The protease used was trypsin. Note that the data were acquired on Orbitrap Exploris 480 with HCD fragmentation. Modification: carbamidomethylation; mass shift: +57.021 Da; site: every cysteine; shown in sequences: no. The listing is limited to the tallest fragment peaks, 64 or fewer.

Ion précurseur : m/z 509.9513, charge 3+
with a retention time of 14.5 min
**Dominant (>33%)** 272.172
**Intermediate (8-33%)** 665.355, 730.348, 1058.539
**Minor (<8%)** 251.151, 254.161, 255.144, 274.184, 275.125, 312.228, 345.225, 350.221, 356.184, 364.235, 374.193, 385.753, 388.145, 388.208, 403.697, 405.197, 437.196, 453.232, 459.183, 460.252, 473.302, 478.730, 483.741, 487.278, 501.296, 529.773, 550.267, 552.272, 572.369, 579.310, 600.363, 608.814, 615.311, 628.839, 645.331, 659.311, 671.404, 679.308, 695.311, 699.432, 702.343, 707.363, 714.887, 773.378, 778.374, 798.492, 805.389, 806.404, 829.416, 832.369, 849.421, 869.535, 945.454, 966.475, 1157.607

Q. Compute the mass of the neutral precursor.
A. The calculation (m/z − 1.00728) × 3 returns 1526.832 Da.

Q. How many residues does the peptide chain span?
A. Residue count: 14.

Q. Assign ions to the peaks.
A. y2 +PR 272.172, y6 659.311, y7 +A 730.348, y8 +V 829.416, y9 +H 966.475, y9++ 483.741, y10++ +H 552.272, y11++ +L 608.814, y12++ +L 665.355, y13++ +V 714.887, b3 +VVL 312.228, b6 +LHH 699.432, b6++ 350.221, b7 +V 798.492, b8 +A 869.535, b12++ 628.839, y2-H2O 254.161, y2-NH3 255.144, internal-LH 251.151, internal-HH 275.125, internal-LLH 364.235, internal-HHV 374.193, internal-GSQD 388.145, internal-LHH 388.208, internal-LHHV 487.278, internal-LLHH 501.296

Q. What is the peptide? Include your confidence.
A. VVLLHHVAGSQDPR
Estimated probability: 99%
Could also be: none

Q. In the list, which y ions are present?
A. y2, y6, y7, y8, y9, y10, y11, y12 and y13.

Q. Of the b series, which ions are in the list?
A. b3, b6, b7, b8 and b12.

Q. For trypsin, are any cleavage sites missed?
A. Missed cleavages: none.

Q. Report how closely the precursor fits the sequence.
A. The calculated m/z equals 509.9512; accordingly, the error equals +0.2 ppm.